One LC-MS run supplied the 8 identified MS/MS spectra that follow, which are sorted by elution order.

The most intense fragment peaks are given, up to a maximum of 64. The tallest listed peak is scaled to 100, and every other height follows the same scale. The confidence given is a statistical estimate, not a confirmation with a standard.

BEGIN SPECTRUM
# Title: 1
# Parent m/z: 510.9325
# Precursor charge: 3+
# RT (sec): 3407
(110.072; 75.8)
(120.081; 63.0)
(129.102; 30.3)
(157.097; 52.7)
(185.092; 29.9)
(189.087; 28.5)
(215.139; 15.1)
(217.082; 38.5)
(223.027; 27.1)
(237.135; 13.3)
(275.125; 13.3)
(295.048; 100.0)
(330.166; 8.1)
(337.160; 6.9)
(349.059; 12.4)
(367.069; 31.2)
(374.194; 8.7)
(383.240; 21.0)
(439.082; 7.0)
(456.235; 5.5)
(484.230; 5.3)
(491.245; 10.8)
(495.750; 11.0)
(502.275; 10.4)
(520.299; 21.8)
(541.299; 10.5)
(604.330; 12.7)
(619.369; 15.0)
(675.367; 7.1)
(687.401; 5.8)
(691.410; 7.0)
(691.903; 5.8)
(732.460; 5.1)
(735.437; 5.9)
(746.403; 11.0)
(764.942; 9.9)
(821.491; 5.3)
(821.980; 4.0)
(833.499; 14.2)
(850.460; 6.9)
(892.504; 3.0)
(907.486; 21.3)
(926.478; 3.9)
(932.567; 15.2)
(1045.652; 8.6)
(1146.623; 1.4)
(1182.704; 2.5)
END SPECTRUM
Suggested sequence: LAIENPM(ox)AALSAEGK
Confidence: 90%
Alternative assignments: n/a
Modifications: oxidation on M7; Share of listed intensity explained: 11%; Source protein: Sal-like protein 4 (Sall4, Q8BX22); Position in protein: 943-957; Protein's organism: Mus musculus
Ions assigned:
129.102,y1-H2O+
491.245,y5+
495.750,y10++
541.299,b5+
604.330,y6+
675.367,y7+
746.403,y8+
Likely co-fragmented peptide: SPSELFAQHIVTIVHHVK/4 at m/z 511.29, with b2+ 185.092, y3+ 383.240, y4+ 520.299, y5+ 619.369, y7+ 833.499, y8+ 932.567, y9+ 1045.652, y10+ 1182.704

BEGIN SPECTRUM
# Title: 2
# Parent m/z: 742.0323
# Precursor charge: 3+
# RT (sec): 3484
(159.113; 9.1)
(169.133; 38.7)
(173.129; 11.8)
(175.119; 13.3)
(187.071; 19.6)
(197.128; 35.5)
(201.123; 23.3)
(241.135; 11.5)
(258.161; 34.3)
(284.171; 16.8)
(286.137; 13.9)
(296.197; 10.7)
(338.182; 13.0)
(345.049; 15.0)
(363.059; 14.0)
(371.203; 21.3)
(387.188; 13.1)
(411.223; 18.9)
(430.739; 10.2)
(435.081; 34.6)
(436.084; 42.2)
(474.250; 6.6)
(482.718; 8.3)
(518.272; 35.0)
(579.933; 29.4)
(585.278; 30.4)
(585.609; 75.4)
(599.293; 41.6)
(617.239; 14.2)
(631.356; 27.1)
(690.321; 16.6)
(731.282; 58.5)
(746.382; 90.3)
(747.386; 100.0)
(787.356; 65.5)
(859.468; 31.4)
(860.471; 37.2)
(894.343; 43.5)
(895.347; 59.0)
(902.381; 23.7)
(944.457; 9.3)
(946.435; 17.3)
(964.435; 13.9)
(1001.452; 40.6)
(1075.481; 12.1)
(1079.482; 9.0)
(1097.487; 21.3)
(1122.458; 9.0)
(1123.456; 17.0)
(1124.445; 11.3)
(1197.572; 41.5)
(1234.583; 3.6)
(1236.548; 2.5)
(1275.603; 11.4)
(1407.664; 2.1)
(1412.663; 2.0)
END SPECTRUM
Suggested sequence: VTHLFDVHSLEQQSEMAPR
Confidence: 90%
Alternative assignments: n/a
Modifications: none; Share of listed intensity explained: 11%; Source protein: Ubiquitin carboxyl-terminal hydrolase 30 (Usp30, Q3UN04); Position in protein: 183-201; Protein's organism: Mus musculus
Ions assigned:
173.129,a2+
175.119,y1+
201.123,b2+
338.182,b3+
474.250,y4+
585.278,y5-H2O+
690.321,y6+
946.435,y8+
1075.481,y9+
1275.603,y11+
1412.663,y12+

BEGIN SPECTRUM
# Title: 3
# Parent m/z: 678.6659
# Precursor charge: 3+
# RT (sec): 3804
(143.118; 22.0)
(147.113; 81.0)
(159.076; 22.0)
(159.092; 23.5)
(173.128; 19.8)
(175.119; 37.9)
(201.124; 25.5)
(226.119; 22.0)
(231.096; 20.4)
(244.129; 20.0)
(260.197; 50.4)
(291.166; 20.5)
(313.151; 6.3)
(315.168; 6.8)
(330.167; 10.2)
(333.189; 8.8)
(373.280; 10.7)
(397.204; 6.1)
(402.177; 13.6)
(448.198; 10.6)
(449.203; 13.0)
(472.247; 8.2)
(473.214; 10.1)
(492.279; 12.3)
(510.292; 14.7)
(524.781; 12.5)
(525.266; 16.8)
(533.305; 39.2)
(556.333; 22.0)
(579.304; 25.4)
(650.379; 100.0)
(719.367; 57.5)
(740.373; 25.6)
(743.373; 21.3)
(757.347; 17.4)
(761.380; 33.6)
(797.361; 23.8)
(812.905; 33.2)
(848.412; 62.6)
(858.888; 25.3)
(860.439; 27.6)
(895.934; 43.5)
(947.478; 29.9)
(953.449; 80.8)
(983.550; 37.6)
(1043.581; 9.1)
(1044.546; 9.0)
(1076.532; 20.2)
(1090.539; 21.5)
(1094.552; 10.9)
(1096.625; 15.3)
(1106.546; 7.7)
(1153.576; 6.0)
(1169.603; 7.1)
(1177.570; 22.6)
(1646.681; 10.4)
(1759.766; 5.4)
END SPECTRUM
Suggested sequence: KDAEMDRIFSTTESYLK
Confidence: 99%
Alternative assignments: n/a
Modifications: none; Share of listed intensity explained: 26%; Source protein: Nuclear cap-binding protein subunit 1 (Ncbp1, Q3UYV9); Position in protein: 188-204; Protein's organism: Mus musculus
Ions assigned:
147.113,y1+
226.119,b2-H2O+
244.129,b2+
260.197,y2+
315.168,b3+
492.279,y4-H2O+
510.292,y4+
797.361,b14-H2O++
895.934,y15++
953.449,y16++

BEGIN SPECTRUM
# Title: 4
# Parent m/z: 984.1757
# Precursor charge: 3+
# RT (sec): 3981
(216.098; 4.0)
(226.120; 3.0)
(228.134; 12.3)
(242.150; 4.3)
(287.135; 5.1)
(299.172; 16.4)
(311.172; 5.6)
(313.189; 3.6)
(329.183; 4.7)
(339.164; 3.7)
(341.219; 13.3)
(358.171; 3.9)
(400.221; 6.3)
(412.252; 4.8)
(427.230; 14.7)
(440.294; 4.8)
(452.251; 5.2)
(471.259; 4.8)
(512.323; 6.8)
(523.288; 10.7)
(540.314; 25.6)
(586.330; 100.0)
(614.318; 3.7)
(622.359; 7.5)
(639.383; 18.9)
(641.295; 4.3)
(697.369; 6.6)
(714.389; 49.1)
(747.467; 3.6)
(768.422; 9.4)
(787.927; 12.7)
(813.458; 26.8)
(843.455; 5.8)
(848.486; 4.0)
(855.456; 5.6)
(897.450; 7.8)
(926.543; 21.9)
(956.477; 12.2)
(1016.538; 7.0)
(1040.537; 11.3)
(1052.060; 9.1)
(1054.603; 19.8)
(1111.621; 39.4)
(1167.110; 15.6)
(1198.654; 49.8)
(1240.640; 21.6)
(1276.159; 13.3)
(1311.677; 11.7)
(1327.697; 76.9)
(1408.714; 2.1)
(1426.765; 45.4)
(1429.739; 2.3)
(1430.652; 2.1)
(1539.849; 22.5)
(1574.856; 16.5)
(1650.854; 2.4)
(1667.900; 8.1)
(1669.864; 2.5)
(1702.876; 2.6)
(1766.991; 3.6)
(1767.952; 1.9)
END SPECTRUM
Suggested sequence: LSQAAFETAESLQPTDVGKETPFSLKR
Confidence: 90%
Alternative assignments: n/a
Modifications: none; Share of listed intensity explained: 17%; Source protein: Vertnin (Vrtn, Q3SYK4); Position in protein: 458-484; Protein's organism: Mus musculus
Ions assigned:
311.172,b3-H2O+
329.183,b3+
400.221,b4+
471.259,b5+
622.359,y11-H2O++
787.927,y14++
843.455,y15-NH3++
1016.538,y18++
1052.060,y19++
1167.110,y21++
1240.640,y22++
1276.159,y23++
1311.677,y24++
1574.856,y14+

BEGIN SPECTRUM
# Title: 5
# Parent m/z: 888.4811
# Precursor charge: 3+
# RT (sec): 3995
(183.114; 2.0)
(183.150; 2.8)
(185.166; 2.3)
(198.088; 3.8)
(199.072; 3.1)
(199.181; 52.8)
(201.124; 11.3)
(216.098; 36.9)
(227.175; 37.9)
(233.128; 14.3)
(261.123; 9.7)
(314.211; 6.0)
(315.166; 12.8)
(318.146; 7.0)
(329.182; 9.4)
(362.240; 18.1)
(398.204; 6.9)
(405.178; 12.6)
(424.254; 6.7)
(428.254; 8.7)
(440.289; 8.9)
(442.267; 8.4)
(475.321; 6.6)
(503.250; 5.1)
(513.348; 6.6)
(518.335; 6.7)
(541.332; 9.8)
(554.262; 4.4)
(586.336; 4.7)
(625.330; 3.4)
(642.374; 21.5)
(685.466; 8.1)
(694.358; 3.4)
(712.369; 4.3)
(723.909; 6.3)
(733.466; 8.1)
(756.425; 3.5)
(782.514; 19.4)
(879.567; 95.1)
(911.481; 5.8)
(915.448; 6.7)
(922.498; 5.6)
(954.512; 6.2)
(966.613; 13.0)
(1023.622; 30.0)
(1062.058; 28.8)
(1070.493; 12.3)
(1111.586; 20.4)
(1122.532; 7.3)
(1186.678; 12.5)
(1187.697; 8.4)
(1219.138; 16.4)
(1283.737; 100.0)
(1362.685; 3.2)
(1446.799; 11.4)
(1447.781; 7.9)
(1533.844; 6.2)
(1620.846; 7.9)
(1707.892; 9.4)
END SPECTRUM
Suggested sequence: LLSQVSGASLSSSYPYGSPPPLISKK
Confidence: 99%
Alternative assignments: n/a
Modifications: none; Share of listed intensity explained: 87%; Source protein: AT-rich interactive domain-containing protein 5B (Arid5b, Q8BM75); Position in protein: 695-720; Protein's organism: Mus musculus
Ions assigned:
183.114,internal-LS-H2O
198.088,internal-SQ-H2O
199.181,a2+
201.124,internal-LS
216.098,internal-SQ
227.175,b2+
233.128,internal-YP-CO
261.123,internal-YP
314.211,b3+
315.166,internal-SQV
318.146,internal-PYG
329.182,internal-LSQ
362.240,y3+
405.178,internal-PYGS
424.254,b4-H2O+
428.254,internal-LSQV
440.289,y8++
442.267,b4+
475.321,y4+
518.335,internal-PPPLI
541.332,b5+
642.374,y12++
685.466,y6+
723.909,y13++
756.425,b8+
782.514,y7+
879.567,y8+
954.512,y18++
966.613,y9+
1023.622,y10+
1062.058,y21++
1111.586,y22++
1186.678,y11+
1219.138,y24++
1283.737,y12+
1362.685,b14-H2O+
1446.799,y13+
1533.844,y14+
1620.846,y15+
1707.892,y16+

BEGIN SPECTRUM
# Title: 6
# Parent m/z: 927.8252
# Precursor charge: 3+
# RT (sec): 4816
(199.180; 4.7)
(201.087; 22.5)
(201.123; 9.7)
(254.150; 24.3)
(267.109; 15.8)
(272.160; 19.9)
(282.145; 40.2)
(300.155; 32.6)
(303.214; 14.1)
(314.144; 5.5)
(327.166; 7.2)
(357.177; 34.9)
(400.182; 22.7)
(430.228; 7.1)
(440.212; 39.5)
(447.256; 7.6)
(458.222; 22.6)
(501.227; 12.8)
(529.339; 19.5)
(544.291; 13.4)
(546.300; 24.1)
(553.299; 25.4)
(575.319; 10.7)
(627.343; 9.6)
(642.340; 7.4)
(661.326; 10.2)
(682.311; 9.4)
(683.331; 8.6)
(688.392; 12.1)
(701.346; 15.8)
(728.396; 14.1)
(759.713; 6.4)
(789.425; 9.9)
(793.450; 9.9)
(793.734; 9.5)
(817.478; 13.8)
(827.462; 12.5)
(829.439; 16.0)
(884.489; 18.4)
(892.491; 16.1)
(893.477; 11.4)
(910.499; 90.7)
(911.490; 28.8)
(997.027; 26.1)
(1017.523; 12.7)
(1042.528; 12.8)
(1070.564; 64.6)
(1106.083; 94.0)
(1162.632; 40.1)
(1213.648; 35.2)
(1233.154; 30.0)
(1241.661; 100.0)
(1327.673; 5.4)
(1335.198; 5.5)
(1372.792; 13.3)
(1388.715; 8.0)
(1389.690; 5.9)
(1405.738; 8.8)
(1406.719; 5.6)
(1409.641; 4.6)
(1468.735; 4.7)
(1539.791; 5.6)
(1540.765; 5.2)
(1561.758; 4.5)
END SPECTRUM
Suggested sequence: (ac)-ASVGTLAFDEYGRPFLIIKDQDRK
Confidence: 99%
Alternative assignments: n/a
Modifications: acetylation on the N-terminus; Share of listed intensity explained: 54%; Source protein: T-complex protein 1 subunit epsilon (Cct5, P80316); Position in protein: 2-25; Protein's organism: Mus musculus
Ions assigned:
201.087,b2+
272.160,a3+
282.145,b3-H2O+
300.155,b3+
303.214,y2+
357.177,b4+
430.228,a5+
440.212,b5-H2O+
458.222,b5+
546.300,y4+
553.299,b6-H2O+
661.326,y5+
884.489,y7-H2O+
997.027,b18++
1070.564,y17++
1106.083,y18++
1162.632,y19++
1233.154,y21-NH3++
1241.661,y21++
1372.792,y11+

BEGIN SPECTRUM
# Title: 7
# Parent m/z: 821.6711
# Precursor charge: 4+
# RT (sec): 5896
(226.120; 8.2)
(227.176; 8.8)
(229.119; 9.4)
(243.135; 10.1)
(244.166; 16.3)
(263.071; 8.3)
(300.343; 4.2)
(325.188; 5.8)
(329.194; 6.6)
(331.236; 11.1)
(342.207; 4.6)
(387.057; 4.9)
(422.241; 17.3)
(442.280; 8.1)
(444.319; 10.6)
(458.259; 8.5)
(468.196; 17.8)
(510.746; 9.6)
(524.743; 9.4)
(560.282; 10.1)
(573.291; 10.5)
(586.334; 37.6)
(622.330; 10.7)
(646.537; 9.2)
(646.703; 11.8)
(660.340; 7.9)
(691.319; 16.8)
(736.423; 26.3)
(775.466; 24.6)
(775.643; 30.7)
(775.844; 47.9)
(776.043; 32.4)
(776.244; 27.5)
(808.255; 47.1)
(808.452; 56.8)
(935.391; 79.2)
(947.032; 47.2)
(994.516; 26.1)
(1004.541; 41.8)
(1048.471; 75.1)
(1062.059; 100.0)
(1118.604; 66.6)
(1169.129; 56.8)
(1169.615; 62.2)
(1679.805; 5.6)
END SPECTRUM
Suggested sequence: SSRQTMEDLISSWQYDHLTATYLLLLAK
Confidence: 90%
Alternative assignments: n/a
Modifications: none; Share of listed intensity explained: 37%; Source protein: Maternal embryonic leucine zipper kinase (Melk, Q61846); Position in protein: 296-323; Protein's organism: Mus musculus
Ions assigned:
331.236,y3+
444.319,y4+
468.196,b8++
524.743,b9++
560.282,b5+
691.319,b6+
736.423,y13++
935.391,b8+
1048.471,b9+
1062.059,y18++
1118.604,y19++

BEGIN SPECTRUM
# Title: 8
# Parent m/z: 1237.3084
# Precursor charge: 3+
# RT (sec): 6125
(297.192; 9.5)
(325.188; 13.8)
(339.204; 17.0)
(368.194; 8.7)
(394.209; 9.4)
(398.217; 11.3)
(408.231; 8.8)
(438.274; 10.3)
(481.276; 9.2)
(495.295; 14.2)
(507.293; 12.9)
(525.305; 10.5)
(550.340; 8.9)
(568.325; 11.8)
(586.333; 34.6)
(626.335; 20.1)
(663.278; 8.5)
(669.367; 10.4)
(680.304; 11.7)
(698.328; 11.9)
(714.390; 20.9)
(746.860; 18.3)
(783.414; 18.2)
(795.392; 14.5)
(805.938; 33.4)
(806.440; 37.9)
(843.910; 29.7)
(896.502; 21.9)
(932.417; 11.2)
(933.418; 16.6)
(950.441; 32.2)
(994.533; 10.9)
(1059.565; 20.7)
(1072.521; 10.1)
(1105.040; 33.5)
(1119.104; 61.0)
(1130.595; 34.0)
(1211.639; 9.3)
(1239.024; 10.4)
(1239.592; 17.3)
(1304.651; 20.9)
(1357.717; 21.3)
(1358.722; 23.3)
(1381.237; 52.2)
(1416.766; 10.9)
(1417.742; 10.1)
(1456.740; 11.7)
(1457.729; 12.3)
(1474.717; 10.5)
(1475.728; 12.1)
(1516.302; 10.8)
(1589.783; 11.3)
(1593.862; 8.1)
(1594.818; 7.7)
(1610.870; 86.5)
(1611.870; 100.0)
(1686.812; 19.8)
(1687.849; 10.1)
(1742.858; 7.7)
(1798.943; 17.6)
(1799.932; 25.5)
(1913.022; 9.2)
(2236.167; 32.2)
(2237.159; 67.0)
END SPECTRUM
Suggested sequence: SMLSNFAQAPQLSVPGGLLGMPGVNIAYLNTGIGGHK
Confidence: 90%
Alternative assignments: n/a
Modifications: none; Share of listed intensity explained: 61%; Source protein: Transcriptional repressor p66-beta (Gatad2b, Q8VHR5); Position in protein: 529-565; Protein's organism: Mus musculus
Ions assigned:
325.188,internal-PGGL
339.204,internal-PQL
368.194,internal-AQAP
398.217,y4+
438.274,internal-PGGLL
481.276,internal-PGVNI
495.295,internal-PGGLLG
525.305,internal-PQLSV
568.325,y6+
663.278,b6-NH3+
669.367,y7+
680.304,b6+
783.414,y8+
805.938,y16++
806.440,y16++ iso1
896.502,y9+
932.417,b9-H2O+
933.418,b9-NH3+
950.441,b9+
1059.565,y10+
1130.595,y11+
1211.639,y25++
1357.717,y13+
1358.722,y13+ iso1
1456.740,b14-H2O+
1457.729,b14-NH3+
1474.717,b14+
1475.728,b14+ iso1
1593.862,y16-NH3+
1610.870,y16+
1611.870,y16+ iso1
1798.943,b18+
1799.932,b18+ iso1
2236.167,y23+
2237.159,y23+ iso1

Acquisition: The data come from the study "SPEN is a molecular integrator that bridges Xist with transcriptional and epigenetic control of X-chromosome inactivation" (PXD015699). The sample under study is from Mus musculus. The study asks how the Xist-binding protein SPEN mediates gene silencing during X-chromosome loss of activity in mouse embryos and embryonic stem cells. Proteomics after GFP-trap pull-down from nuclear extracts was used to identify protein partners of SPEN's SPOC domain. Recorded for this sample: material: nuclear extract; extract: GFP-trap immunoprecipitate. The digesting enzyme was trypsin. Peptides were fragmented with HCD and the spectra were recorded on Q Exactive HF-X.